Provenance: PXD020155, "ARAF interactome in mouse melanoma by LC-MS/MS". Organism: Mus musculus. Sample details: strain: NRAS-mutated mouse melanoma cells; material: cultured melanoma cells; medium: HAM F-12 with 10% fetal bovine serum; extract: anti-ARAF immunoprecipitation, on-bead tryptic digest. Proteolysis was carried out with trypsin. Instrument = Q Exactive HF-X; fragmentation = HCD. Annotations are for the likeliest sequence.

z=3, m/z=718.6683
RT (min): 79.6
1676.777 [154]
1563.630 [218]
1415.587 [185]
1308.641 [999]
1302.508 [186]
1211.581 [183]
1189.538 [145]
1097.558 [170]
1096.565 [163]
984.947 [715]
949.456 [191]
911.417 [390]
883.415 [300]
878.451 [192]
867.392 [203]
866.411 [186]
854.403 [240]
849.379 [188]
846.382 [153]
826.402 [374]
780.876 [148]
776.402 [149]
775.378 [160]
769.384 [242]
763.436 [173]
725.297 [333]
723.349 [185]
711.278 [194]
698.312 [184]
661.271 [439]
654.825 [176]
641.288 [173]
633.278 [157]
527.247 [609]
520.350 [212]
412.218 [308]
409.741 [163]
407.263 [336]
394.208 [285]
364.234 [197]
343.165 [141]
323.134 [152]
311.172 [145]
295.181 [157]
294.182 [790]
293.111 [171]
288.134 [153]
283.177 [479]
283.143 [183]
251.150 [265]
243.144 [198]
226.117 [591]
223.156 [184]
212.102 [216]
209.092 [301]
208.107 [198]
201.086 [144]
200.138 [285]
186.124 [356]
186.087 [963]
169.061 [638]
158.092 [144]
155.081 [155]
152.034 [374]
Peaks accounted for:
mz,ion
294.182,y2 +FK
407.263,y3 +I
520.350,y4 +L
763.436,y6 +NE
878.451,y7 +D
1096.565,y9 +AF
1211.581,y10 +D
1308.641,y11 +P
654.825,y11^2
723.349,y12^2 +H
780.876,y13^2 +D
854.403,y14^2 +F
911.417,y15^2 +N
984.947,y16^2 +F
186.087,b2 +GQ
169.061,b2-NH3
158.092,a2
Best match: GQFNFDHPDAFDNELIFK
Reliability: 0.99
Chemical formula: C100H136N24O30
Precursor mass error: -1.1 ppm
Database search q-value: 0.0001
From protein: Uridine-cytidine kinase 2 (Uck2, Q99PM9)
Position in protein: 79-96
Species: Mus musculus
Stretches of unproven order: G1-Q2, A10-F11, N13-E14, F17-K18